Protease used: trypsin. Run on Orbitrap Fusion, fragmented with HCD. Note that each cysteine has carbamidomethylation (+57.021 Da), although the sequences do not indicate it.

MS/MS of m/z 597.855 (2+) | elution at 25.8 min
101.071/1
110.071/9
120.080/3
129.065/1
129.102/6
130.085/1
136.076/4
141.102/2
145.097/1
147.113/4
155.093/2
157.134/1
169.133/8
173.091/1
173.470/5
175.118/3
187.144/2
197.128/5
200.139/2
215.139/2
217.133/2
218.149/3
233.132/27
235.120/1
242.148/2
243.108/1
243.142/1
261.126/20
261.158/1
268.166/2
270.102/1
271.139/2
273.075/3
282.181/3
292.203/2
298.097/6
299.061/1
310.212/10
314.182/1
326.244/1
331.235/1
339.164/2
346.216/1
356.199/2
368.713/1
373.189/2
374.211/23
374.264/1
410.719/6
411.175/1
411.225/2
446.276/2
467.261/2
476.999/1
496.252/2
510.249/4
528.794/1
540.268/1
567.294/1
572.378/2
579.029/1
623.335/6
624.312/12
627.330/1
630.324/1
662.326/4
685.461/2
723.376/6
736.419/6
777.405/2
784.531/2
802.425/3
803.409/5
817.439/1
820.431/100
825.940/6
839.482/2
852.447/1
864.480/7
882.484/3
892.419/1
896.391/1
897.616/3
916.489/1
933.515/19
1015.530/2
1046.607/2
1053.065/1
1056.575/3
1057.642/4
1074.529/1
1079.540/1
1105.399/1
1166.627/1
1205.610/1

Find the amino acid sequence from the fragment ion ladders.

Precursor: m/z 597.855; charge: 2+; neutral mass: 1193.695 Da.

We read the y series from the C-terminus, starting from water plus a proton (19.018):
y1 147.113: +128.095 = K
y2 218.149: +71.036 = A
y3 331.235: +113.086 = L/I
y5 572.378: +241.143 = a gap, perhaps L/I + Q
y6 685.461: +113.083 = L/I
y7 784.531: +99.070 = V
y8 897.616: +113.085 = L/I
y9 1057.642: +160.026 = C(+57.02)
The whole peptide (MH+) lies 137.06 above the last y ion, matching H

The b series goes from the N-terminus, and its starting value is a proton (1.007):
b2 298.097: +297.090 = a gap, perhaps C(+57.02) + H
b4 510.249: +212.152 = a gap, perhaps L/I + V
b5 623.335: +113.086 = L/I
b6 736.419: +113.084 = L/I
b7 864.480: +128.061 = Q
MH+ - H2O - last b ion: 312.21 = maybe R + R

Match = HCIVLLQIAK, mass (calc.) = 1193.695 Da. The masses do not tell L from I, so that choice is not read from the ladders.

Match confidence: 0.99
Explained peaks: 147.113 -> y1, 218.149 -> y2, 331.235 -> y3, 572.378 -> y5, 685.461 -> y6, 784.531 -> y7, 897.616 -> y8, 1057.642 -> y9, 298.097 -> b2, 510.249 -> b4, 623.335 -> b5, 736.419 -> b6, 368.713 -> b6^2, 864.480 -> b7, 129.102 -> y1-18, 130.085 -> y1-17, 200.139 -> y2-18, 270.102 -> a2, 101.071 -> imm(Q), 110.071 -> imm(H)